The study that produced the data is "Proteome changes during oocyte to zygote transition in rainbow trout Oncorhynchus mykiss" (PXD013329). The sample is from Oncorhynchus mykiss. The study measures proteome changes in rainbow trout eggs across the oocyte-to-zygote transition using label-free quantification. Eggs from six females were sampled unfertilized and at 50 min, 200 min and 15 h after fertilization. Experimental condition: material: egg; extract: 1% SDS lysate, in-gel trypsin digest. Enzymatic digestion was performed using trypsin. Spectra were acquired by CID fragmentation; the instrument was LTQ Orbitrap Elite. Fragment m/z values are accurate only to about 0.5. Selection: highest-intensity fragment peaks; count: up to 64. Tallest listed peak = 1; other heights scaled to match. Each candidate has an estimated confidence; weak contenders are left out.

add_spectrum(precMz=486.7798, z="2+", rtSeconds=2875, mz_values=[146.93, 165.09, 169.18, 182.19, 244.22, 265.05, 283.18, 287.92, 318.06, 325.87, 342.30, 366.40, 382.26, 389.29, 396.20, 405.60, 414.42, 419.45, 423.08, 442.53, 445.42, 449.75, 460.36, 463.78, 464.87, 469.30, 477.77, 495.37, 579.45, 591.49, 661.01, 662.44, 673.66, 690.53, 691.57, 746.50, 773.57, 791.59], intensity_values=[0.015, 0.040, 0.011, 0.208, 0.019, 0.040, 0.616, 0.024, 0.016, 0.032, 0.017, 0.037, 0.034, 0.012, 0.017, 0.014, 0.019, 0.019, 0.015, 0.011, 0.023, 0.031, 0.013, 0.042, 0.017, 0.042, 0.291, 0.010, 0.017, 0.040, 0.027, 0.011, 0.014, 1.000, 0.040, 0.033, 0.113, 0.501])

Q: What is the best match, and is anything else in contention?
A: ILNHLVTY (0.99)

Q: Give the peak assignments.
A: y1+ 182.19 | y2+ 283.18 | y3+ 382.26 | parent-H2O++ 477.77 | b5+ 591.49 | b6+ 690.53 | b6+ 13C 691.57 | y6+ 746.50 | b7-H2O+ 773.57 | b7+ 791.59